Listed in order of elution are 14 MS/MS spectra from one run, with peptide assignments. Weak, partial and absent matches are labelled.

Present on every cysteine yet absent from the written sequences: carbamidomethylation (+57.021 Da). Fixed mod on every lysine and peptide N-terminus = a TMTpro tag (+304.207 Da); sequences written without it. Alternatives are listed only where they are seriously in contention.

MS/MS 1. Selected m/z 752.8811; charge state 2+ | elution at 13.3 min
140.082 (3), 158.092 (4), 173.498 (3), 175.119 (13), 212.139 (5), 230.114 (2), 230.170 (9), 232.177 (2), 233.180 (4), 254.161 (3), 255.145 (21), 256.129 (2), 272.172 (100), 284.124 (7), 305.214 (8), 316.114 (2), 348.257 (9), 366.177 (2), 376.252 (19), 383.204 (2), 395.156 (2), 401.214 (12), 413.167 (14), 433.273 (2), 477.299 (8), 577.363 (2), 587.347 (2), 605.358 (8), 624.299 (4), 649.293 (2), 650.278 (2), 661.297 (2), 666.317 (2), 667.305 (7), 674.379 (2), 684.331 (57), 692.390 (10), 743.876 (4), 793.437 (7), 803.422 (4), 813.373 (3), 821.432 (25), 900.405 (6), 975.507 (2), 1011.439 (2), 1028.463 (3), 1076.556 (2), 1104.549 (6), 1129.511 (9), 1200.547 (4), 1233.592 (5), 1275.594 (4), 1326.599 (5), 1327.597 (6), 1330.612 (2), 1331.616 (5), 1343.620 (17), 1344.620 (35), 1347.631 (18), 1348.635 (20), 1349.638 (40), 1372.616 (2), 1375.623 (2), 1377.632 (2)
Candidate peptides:
1) ATQSEPGEEPR, 99%
Modifications: only the fixed ones
Theoretical neutral mass: 1503.7490 Da
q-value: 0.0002
Species: Rattus norvegicus
Peak assignments: [(158.09, "y1-NH3"), (175.12, "y1"), (230.11, "internal TQ"), (254.16, "y2-H2O"), (255.15, "y2-NH3"), (272.17, "y2"), (284.12, "internal EPG"), (305.21, "whole tag"), (316.11, "internal GEE"), (348.26, "a1"), (376.25, "b1"), (383.20, "y3-H2O"), (401.21, "y3"), (413.17, "internal EPGE"), (477.30, "b2"), (577.36, "a3"), (587.35, "b3-H2O"), (605.36, "b3"), (666.32, "y6-H2O"), (667.31, "y6-NH3"), (674.38, "b4-H2O"), (684.33, "y6"), (692.39, "b4"), (743.88, "parent-H2O^2"), (793.44, "a5"), (803.42, "b5-H2O"), (813.37, "y7"), (821.43, "b5"), (900.41, "y8"), (975.51, "b7"), (1011.44, "y9-NH3"), (1028.46, "y9"), (1076.56, "a8"), (1104.55, "b8"), (1129.51, "y10"), (1233.59, "b9")]

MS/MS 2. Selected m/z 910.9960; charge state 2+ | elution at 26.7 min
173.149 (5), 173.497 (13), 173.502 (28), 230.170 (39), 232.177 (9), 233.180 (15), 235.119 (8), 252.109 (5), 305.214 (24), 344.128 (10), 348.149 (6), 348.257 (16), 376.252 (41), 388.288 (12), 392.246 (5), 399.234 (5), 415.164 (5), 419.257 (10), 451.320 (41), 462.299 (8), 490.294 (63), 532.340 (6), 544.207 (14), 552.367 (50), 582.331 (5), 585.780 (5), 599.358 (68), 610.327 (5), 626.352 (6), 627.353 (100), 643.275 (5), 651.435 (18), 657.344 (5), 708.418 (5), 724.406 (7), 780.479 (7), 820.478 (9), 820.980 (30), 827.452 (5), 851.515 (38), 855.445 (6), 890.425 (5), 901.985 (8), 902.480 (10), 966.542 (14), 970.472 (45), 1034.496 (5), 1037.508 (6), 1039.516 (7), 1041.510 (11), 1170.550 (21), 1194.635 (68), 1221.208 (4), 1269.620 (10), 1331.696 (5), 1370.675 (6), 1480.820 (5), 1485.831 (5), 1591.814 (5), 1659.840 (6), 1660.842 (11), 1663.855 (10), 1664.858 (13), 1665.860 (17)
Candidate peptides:
1) ANHPMDAEVTK, 99%
Modifications: only the fixed ones
Theoretical neutral mass: 1819.9748 Da
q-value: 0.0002
Species: Rattus norvegicus
Peak assignments: [(235.12, "internal HP"), (252.11, "internal NH"), (305.21, "whole tag"), (344.13, "internal PMD"), (348.26, "a1"), (376.25, "b1"), (415.16, "internal PMDA"), (451.32, "y1"), (462.30, "a2"), (490.29, "b2"), (544.21, "internal PMDAE"), (552.37, "y2"), (585.78, "b8^2"), (599.36, "a3"), (610.33, "b3-NH3"), (627.35, "b3"), (643.28, "internal PMDAEV"), (651.44, "y3"), (657.34, "y9-H2O^2"), (724.41, "b4"), (780.48, "y4"), (827.45, "a5"), (851.52, "y5"), (855.45, "b5"), (901.99, "parent-H2O^2"), (902.48, "parent-NH3^2"), (966.54, "y6"), (970.47, "b6"), (1041.51, "b7"), (1170.55, "b8"), (1194.64, "y8"), (1269.62, "b9"), (1331.70, "y9"), (1370.68, "b10")]

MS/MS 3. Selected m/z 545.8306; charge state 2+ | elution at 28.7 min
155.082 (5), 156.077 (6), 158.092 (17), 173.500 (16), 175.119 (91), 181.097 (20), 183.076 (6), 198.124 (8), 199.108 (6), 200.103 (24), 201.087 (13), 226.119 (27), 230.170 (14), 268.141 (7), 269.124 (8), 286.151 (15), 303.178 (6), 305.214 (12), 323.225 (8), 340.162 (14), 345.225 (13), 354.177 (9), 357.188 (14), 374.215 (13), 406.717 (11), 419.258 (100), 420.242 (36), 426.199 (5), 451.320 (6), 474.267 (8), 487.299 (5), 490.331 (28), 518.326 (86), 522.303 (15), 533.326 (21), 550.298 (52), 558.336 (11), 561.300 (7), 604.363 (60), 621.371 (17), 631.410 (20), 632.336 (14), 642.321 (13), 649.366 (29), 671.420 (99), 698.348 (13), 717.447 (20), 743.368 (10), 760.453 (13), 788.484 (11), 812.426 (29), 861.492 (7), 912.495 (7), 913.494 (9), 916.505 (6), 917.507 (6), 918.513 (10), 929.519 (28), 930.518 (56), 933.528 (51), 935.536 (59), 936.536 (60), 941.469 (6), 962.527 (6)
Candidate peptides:
1) DIAIAQR, 99%
Modifications: only the fixed ones
Theoretical neutral mass: 1089.6467 Da
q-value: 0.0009
Peak assignments: [(158.09, "y1-NH3"), (175.12, "y1"), (286.15, "y2-NH3"), (303.18, "y2"), (305.21, "whole tag"), (357.19, "y3-NH3"), (374.22, "y3"), (420.24, "b1"), (487.30, "y4"), (533.33, "b2"), (558.34, "y5"), (604.36, "b3"), (671.42, "y6"), (717.45, "b4"), (788.48, "b5")]

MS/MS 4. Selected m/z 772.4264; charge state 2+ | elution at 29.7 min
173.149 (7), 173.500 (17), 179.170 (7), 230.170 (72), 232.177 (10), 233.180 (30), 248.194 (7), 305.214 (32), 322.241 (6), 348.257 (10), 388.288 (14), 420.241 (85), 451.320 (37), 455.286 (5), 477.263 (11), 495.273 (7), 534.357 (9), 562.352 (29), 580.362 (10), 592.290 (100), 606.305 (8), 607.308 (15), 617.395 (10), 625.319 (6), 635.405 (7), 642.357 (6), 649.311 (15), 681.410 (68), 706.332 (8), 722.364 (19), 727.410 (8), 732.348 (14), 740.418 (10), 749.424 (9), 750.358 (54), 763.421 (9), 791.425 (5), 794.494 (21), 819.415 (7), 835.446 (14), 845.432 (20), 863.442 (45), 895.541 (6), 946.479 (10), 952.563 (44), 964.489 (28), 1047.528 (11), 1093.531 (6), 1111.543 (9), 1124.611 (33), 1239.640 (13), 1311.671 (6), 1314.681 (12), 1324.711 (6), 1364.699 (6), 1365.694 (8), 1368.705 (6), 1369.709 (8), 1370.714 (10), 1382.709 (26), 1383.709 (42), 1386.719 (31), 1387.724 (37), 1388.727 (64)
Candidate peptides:
1) DASLSGEEK, 45%
Peak assignments: [(305.21, "whole tag"), (420.24, "b1"), (451.32, "y1"), (562.35, "y2-H2O"), (580.36, "y2"), (763.42, "parent-H2O^2"), (835.45, "b6"), (946.48, "b7-H2O"), (964.49, "b7"), (1093.53, "b8"), (1124.61, "y8")]

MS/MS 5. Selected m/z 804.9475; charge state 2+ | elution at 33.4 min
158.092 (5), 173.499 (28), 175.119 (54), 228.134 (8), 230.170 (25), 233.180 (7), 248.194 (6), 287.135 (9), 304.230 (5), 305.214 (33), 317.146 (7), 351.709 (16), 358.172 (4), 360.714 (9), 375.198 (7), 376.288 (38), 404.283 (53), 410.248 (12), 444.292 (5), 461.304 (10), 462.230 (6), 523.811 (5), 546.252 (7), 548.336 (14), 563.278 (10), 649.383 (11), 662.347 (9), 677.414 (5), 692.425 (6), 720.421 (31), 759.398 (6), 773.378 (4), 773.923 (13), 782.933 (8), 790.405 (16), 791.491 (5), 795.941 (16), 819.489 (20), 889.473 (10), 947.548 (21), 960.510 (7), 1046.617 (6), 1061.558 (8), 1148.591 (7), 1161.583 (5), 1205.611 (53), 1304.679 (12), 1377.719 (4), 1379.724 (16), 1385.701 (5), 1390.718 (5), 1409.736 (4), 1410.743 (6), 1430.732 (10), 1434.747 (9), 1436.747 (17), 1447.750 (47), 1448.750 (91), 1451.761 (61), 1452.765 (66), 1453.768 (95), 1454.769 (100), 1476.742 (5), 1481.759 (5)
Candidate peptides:
1) VGSTAVQVTSAER, 99%
Modifications: only the fixed ones
Theoretical neutral mass: 1607.8803 Da
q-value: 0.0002
Species: Rattus norvegicus
Peak assignments: [(158.09, "y1-NH3"), (175.12, "y1"), (287.14, "y2-NH3"), (305.21, "whole tag"), (317.15, "internal GSTA"), (358.17, "y3-NH3"), (375.20, "y3"), (376.29, "a1"), (404.28, "b1"), (461.30, "b2"), (462.23, "y4"), (546.25, "y5-NH3"), (548.34, "b3"), (563.28, "y5"), (649.38, "b4"), (662.35, "y6"), (692.43, "a5"), (720.42, "b5"), (773.38, "y7-NH3"), (790.41, "y7"), (791.49, "a6"), (795.94, "parent-H2O^2"), (819.49, "b6"), (889.47, "y8"), (947.55, "b7"), (960.51, "y9"), (1046.62, "b8"), (1061.56, "y10"), (1148.59, "y11"), (1205.61, "y12")]

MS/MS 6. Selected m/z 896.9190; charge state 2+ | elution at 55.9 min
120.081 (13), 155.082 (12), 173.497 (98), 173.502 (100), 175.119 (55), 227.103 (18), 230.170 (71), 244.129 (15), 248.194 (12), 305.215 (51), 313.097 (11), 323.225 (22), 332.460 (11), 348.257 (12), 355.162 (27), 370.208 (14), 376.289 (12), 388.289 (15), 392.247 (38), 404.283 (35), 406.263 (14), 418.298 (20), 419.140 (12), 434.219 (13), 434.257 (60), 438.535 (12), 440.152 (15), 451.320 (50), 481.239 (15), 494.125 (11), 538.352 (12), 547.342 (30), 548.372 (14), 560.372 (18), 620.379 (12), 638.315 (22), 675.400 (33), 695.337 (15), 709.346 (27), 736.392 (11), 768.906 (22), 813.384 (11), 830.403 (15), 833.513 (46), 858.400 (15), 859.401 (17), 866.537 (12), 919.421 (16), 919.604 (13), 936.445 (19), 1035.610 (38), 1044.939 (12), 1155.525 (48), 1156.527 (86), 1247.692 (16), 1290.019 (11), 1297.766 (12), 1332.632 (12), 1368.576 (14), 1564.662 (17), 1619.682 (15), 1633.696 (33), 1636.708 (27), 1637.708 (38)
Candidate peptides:
1) SMDGYPEQFCVR, 99%
Modifications: only the fixed ones
Theoretical neutral mass: 1791.8245 Da
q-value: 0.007
Peak assignments: [(120.08, "immonium F"), (175.12, "y1"), (305.22, "whole tag"), (392.25, "b1"), (434.22, "y3"), (638.32, "b3"), (695.34, "b4"), (709.35, "y5"), (830.40, "a5"), (858.40, "b5"), (1155.53, "y9")]

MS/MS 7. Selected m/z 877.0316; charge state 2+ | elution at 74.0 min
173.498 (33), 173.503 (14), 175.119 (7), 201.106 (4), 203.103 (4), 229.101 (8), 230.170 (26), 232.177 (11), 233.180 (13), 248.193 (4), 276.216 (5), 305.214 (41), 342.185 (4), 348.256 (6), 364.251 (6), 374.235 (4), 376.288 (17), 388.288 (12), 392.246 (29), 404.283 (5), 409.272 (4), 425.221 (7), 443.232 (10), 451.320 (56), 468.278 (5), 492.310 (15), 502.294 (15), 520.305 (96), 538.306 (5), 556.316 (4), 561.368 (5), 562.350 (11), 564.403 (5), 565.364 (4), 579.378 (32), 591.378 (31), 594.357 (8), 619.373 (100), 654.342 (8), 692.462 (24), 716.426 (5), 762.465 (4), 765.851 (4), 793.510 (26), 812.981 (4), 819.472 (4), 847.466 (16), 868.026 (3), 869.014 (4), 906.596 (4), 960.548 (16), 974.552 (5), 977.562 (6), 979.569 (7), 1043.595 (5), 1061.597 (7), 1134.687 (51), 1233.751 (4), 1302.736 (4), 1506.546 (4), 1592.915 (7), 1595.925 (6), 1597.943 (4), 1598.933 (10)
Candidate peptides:
1) SQVPMITLQK, 99%
Modifications: only the fixed ones
Theoretical neutral mass: 1752.0465 Da
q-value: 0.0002
Species: Rattus norvegicus
Peak assignments: [(201.11, "internal PM-CO"), (229.10, "internal PM"), (305.21, "whole tag"), (342.19, "internal PMI"), (364.25, "a1"), (392.25, "b1"), (443.23, "internal PMIT"), (451.32, "y1"), (492.31, "a2"), (502.29, "b2-H2O"), (520.31, "b2"), (556.32, "internal PMITL"), (561.37, "y2-H2O"), (562.35, "y2-NH3"), (579.38, "y2"), (591.38, "a3"), (619.37, "b3"), (692.46, "y3"), (716.43, "b4"), (793.51, "y4"), (819.47, "a5"), (847.47, "b5"), (868.03, "parent-H2O^2"), (906.60, "y5"), (960.55, "b6"), (1043.60, "b7-H2O"), (1061.60, "b7"), (1134.69, "y7"), (1233.75, "y8"), (1302.74, "b9")]

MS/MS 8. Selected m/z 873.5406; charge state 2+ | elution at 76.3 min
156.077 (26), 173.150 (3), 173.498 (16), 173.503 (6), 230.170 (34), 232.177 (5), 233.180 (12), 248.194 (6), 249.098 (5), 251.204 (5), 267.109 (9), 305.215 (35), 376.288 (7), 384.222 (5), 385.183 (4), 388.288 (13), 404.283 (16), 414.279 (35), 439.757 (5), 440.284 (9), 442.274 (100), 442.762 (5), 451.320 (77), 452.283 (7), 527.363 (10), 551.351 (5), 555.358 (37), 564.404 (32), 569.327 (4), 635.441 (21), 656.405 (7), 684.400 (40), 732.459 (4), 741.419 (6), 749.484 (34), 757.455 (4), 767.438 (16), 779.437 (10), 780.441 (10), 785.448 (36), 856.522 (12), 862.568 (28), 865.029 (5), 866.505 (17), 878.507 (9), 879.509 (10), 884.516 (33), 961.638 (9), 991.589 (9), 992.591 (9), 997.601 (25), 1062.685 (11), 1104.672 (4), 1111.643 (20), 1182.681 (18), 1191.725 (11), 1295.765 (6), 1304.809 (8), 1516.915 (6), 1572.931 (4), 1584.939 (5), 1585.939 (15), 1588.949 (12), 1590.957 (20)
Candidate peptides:
1) EMKNAIK, 25%
2) EMKNALK, 25%
Mass alone cannot separate the I and L versions.
Peak assignments, taking the likeliest candidate: [(305.22, "whole tag"), (451.32, "y1"), (564.40, "y2"), (635.44, "y3"), (732.46, "y4-NH3"), (749.48, "y4"), (865.03, "parent-NH3^2"), (997.60, "b3"), (1111.64, "b4"), (1182.68, "b5"), (1295.77, "b6")]

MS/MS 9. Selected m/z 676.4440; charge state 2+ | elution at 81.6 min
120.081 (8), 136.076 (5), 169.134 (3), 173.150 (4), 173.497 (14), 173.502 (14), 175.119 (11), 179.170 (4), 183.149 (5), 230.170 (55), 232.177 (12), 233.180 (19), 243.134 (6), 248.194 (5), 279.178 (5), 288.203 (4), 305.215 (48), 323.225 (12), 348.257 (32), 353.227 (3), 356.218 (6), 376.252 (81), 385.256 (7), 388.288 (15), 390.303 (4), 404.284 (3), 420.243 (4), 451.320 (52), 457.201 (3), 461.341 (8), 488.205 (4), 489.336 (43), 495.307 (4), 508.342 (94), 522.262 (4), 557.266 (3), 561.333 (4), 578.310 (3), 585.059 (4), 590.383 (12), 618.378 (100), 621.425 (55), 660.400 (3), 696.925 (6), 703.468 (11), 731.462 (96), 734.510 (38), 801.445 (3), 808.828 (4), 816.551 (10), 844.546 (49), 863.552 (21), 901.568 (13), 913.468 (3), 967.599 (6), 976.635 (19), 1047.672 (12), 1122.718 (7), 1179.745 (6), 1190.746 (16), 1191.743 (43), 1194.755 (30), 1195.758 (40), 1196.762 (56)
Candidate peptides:
1) ALELAVK, 60%
Peak assignments: [(243.13, "internal LE"), (305.22, "whole tag"), (348.26, "a1"), (356.22, "internal LEL"), (376.25, "b1"), (451.32, "y1"), (461.34, "a2"), (489.34, "b2"), (590.38, "a3"), (618.38, "b3"), (621.43, "y3"), (703.47, "a4"), (731.46, "b4"), (734.51, "y4"), (863.55, "y5"), (901.57, "b6"), (976.64, "y6")]

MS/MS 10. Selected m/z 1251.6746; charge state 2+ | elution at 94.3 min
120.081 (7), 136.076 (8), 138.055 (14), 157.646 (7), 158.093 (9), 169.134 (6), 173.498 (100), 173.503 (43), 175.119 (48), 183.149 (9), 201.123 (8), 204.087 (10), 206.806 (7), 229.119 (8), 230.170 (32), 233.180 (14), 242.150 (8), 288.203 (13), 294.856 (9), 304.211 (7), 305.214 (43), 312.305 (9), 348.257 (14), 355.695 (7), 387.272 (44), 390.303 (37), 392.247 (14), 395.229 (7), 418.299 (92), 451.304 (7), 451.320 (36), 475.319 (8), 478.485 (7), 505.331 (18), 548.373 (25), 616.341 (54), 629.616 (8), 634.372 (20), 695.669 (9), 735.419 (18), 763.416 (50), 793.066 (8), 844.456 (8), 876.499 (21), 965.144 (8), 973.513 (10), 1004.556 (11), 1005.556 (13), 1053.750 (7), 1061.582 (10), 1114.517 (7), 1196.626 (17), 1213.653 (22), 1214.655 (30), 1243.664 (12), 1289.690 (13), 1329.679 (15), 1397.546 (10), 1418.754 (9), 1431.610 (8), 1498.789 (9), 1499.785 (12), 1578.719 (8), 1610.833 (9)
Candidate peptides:
1) LSEELQGLDQLQLDNDVLR, 99%
Modifications: only the fixed ones
Theoretical neutral mass: 2501.3298 Da
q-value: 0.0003
Species: Rattus norvegicus
Peak assignments: [(158.09, "y1-NH3"), (175.12, "y1"), (201.12, "internal LD-CO"), (229.12, "internal LD"), (242.15, "internal LQ"), (288.20, "y2"), (305.21, "whole tag"), (387.27, "y3"), (390.30, "a1"), (418.30, "b1"), (505.33, "b2"), (616.34, "y5"), (634.37, "b3"), (735.42, "a4"), (763.42, "b4"), (844.46, "y7"), (876.50, "b5"), (1004.56, "b6"), (1005.56, "b6+i"), (1061.58, "b7"), (1196.63, "y10-NH3"), (1213.65, "y10"), (1214.66, "y10+i"), (1289.69, "b9"), (1498.79, "y13"), (1499.79, "y13+i")]

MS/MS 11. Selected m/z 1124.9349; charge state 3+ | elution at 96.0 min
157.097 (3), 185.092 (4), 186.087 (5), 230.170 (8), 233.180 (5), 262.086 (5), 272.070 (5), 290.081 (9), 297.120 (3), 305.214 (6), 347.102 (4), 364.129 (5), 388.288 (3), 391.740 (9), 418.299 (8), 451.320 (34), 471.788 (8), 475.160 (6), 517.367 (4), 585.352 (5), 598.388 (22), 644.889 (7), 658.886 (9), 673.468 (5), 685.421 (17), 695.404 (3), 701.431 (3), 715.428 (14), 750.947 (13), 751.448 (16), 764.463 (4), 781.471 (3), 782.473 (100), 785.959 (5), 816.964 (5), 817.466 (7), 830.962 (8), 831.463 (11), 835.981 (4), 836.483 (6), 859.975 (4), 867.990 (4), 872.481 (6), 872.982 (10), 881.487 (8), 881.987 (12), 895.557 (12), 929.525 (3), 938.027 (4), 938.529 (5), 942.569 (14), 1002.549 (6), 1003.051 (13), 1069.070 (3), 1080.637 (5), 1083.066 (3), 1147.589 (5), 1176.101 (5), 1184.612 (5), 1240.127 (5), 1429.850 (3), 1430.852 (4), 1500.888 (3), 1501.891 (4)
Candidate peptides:
1) LVRPGDINFLACTLECEGQLPSFK, 99%
Modifications: only the fixed ones
Theoretical neutral mass: 3371.7867 Da
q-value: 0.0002
Species: Rattus norvegicus
Peak assignments: [(157.10, "internal PS-CO"), (185.09, "internal PS"), (186.09, "internal GQ"), (262.09, "internal CT"), (272.07, "internal EC-H2O"), (290.08, "internal EC"), (305.21, "whole tag"), (347.10, "internal CEG"), (391.74, "y4^2"), (418.30, "b1"), (451.32, "y1"), (471.79, "b6^2"), (475.16, "internal CEGQ"), (517.37, "b2"), (585.35, "b8^2"), (598.39, "y2"), (658.89, "b9^2"), (673.47, "b3"), (685.42, "y3"), (715.43, "b10^2"), (750.95, "b11^2"), (751.45, "b11^2+i"), (764.46, "y4-H2O"), (782.47, "y4"), (830.96, "b12^2"), (831.46, "b12^2+i"), (872.48, "b13-H2O^2"), (872.98, "b13-H2O^2+i"), (881.49, "b13^2"), (881.99, "b13^2+i"), (895.56, "y5"), (938.03, "b14^2"), (938.53, "b14^2+i"), (942.57, "b6"), (1002.55, "b15^2"), (1003.05, "b15^2+i"), (1080.64, "y7"), (1429.85, "b10"), (1430.85, "b10+i"), (1500.89, "b11"), (1501.89, "b11+i")]

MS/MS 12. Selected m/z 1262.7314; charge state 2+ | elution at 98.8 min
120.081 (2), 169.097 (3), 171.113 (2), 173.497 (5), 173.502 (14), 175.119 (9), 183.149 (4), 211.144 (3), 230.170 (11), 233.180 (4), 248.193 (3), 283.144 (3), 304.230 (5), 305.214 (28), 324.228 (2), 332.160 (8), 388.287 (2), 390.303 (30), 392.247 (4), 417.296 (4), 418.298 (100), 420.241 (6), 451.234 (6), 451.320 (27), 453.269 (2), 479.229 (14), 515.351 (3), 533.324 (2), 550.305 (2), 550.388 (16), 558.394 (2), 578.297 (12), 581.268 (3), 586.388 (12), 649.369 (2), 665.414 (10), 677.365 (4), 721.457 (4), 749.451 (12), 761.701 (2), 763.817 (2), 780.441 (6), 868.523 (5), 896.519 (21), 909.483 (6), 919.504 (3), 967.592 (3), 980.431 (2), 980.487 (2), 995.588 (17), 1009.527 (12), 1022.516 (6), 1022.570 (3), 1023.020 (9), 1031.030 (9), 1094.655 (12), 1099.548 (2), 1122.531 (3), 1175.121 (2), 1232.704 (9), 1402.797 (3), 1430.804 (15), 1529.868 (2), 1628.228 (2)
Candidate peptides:
1) LPAYFVVPTPLLEDDVK, 99%
Modifications: only the fixed ones
Theoretical neutral mass: 2523.4486 Da
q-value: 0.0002
Species: Rattus norvegicus
Peak assignments: [(120.08, "immonium F"), (169.10, "internal PA"), (183.15, "internal PL-CO"), (211.14, "internal PL"), (305.21, "whole tag"), (324.23, "internal PLL"), (332.16, "internal PAY"), (390.30, "a1"), (418.30, "b1"), (451.32, "y1"), (453.27, "internal PLLE"), (479.23, "internal PAYF"), (515.35, "b2"), (550.39, "y2"), (558.39, "a3"), (578.30, "internal PAYFV"), (586.39, "b3"), (665.41, "y3"), (677.37, "internal PAYFVV"), (721.46, "a4"), (749.45, "b4"), (780.44, "y4"), (868.52, "a5"), (896.52, "b5"), (909.48, "y5"), (967.59, "a6"), (995.59, "b6"), (1022.57, "y6"), (1094.66, "b7"), (1232.70, "y8"), (1430.80, "y10"), (1529.87, "y11")]

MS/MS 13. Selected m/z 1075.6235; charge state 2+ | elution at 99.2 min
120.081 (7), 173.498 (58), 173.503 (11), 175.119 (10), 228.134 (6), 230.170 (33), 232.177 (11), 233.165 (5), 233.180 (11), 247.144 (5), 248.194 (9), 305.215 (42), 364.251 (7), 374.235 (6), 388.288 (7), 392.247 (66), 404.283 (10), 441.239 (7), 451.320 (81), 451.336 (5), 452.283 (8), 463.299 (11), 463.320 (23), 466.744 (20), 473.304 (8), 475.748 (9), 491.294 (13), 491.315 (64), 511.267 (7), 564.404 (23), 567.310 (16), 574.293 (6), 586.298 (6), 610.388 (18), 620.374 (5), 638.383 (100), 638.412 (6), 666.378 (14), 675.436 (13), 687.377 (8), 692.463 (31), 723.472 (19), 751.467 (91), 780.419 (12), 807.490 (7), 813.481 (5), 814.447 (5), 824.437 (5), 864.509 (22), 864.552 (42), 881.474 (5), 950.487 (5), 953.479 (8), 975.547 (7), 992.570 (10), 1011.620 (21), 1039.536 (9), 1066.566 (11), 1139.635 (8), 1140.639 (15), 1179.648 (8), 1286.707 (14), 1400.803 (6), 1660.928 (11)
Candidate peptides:
1) SVFIIFFQGDQLK, 99%
Modifications: only the fixed ones
Theoretical neutral mass: 2149.2433 Da
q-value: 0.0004
Species: Rattus norvegicus
Peak assignments: [(120.08, "immonium F"), (247.14, "internal VF"), (305.22, "whole tag"), (364.25, "a1"), (392.25, "b1"), (451.32, "y1"), (463.32, "a2"), (473.30, "b2-H2O"), (491.32, "b2"), (564.40, "y2"), (610.39, "a3"), (620.37, "b3-H2O"), (638.38, "b3"), (675.44, "y3-NH3"), (692.46, "y3"), (723.47, "a4"), (751.47, "b4"), (807.49, "y4"), (864.51, "y5"), (864.55, "b5"), (975.55, "y6-NH3"), (992.57, "y6"), (1011.62, "b6"), (1139.64, "y7"), (1286.71, "y8")]

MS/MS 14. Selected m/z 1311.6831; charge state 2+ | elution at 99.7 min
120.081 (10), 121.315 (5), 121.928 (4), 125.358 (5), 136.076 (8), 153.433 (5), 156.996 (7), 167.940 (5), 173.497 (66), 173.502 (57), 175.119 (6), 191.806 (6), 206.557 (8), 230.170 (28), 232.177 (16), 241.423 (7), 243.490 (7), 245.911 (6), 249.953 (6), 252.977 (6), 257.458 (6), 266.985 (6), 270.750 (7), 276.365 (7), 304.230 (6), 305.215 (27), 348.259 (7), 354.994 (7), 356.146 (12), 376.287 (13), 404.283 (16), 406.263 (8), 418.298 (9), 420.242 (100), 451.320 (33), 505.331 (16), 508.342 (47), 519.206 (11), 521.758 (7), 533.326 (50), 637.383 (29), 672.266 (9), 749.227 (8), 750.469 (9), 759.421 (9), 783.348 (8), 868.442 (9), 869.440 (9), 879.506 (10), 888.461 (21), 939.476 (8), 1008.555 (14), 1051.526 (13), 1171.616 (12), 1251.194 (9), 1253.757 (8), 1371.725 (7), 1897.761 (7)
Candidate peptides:
1) DLPEEYLSSIYEEIEGK, 99%
Modifications: only the fixed ones
Theoretical neutral mass: 2621.3609 Da
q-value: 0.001
Species: Rattus norvegicus
Peak assignments: [(136.08, "immonium Y"), (305.22, "whole tag"), (356.15, "internal PEE"), (420.24, "b1"), (451.32, "y1"), (505.33, "a2"), (508.34, "y2"), (519.21, "internal PEEY"), (533.33, "b2"), (637.38, "y3"), (750.47, "y4"), (759.42, "b4"), (879.51, "y5"), (888.46, "b5"), (1008.56, "y6"), (1051.53, "b6"), (1171.62, "y7"), (1371.73, "y9")]

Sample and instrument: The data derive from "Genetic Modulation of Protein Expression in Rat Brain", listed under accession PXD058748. Organism of origin: Rattus norvegicus. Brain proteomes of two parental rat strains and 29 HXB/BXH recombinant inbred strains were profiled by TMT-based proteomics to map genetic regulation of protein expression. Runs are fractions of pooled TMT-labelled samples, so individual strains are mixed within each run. Sample details: material: whole brain. The protein sample was treated with trypsin for digestion. Spectra from Orbitrap Fusion, fragmentation method HCD.